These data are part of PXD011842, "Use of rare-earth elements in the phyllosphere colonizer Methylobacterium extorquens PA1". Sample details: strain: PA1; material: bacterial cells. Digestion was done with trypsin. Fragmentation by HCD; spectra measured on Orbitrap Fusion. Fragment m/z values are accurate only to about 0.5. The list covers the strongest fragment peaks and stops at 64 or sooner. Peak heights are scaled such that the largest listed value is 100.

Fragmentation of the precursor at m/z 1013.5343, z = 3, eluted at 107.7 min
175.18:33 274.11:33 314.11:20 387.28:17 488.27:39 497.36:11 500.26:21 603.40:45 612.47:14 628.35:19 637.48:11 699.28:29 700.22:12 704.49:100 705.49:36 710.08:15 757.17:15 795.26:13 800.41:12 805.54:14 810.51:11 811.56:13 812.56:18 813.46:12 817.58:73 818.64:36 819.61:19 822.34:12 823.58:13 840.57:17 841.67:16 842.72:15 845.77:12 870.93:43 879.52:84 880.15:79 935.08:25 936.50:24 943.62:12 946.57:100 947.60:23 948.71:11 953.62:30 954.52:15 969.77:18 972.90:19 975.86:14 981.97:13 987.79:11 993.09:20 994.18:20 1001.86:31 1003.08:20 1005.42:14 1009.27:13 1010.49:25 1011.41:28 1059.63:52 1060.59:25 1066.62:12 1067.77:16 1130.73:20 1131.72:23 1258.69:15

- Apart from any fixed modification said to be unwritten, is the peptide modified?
  No, there is none to report.

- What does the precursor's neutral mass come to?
  Applying (m/z − 1.00728) × 3 yields 3037.581 Da.

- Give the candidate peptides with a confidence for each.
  {"LGVNLDDLLISQPDTGEQALEITDTLVR": "99%"}

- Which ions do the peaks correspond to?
  y1	175.18
y2	274.11
y3	387.28
y4	488.27
b5	497.36
y5	603.40
b6	612.47
y6	704.49
y6 M+1	705.49
y7	817.58
y7 M+1	818.64
b8	840.57
y16++	879.52
y17++	943.62
y8	946.57
y8 M+1	947.60
b9	953.62
b9 M+1	954.52
y9	1059.63
y9 M+1	1060.59
b10	1066.62
y10	1130.73
y11	1258.69

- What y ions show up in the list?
  y1, y2, y3, y4, y5, y6, y7, y8, y9, y10, y11, y16 and y17.

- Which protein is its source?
  Protein RecA (recA, A0A1S1P431), residues 123 to 150.